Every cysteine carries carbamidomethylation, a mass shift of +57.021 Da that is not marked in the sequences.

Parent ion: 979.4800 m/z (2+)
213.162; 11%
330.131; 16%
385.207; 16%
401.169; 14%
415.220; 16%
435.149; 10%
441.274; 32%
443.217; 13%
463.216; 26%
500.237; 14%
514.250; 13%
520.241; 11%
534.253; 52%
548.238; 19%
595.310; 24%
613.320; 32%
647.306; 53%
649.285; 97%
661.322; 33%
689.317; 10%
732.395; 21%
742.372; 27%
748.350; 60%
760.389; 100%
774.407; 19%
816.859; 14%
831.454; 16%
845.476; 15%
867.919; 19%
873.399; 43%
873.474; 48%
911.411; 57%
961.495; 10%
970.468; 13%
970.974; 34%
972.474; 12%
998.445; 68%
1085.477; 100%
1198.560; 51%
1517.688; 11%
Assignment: no peptide assigned

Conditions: The sample was sourced from Adineta vaga. Conditions of this sample: material: whole animal soluble protein extract. Proteins were subjected to digestion with trypsin. The spectra were recorded on timsTOF Pro.